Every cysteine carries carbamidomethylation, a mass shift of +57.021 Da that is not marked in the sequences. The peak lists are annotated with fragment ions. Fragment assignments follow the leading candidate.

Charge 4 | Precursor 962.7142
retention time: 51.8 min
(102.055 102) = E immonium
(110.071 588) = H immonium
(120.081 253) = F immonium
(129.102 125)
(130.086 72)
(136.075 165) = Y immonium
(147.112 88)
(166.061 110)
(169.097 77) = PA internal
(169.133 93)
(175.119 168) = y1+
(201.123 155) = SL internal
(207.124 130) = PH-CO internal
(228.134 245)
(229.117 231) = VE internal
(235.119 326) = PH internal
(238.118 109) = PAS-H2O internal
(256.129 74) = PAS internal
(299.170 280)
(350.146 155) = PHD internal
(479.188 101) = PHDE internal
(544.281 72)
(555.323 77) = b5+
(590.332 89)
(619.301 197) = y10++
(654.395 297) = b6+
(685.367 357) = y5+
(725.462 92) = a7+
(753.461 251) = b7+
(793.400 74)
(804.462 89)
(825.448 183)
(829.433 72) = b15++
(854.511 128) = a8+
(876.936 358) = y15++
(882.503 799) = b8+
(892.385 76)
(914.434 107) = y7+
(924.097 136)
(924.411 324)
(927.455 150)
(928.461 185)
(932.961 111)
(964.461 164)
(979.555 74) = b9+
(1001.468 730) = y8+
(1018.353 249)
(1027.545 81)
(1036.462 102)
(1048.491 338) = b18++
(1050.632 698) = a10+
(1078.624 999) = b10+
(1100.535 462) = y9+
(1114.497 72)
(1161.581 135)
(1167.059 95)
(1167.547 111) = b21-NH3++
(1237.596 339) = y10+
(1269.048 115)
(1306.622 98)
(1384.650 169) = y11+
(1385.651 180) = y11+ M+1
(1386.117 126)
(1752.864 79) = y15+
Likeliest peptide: REIVGVVEPVPHDETYCDPASLFHVSNDYSFIR
Assignment confidence: 0.90
Modifications: only the fixed ones | Chemical formula: C172H255N45O54S | Calculated mass: 3846.8312 Da | Precursor error: -0.9 ppm | Matched intensity: 72% | Cleavages seen: 15 of 32 | Source protein: Angiotensin-converting enzyme 2 (ACE2, Q9BYF1) | Location: 482-514 | Organism: Homo sapiens | Neutral mass: 3846.828 Da

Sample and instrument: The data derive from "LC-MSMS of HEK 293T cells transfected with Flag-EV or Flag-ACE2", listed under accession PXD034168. Sample from Homo sapiens. Anti-FLAG M2 immunoprecipitation from transfected HEK293T lysates, SDS-PAGE, whole-lane excision, in-gel trypsin digestion; Easy-nLC 1000 nanoLC coupled to Q Exactive, searched with Proteome Discoverer 1.4. Protease used: trypsin. The mass spectrometer used was Q Exactive HF, with HCD as the fragmentation method.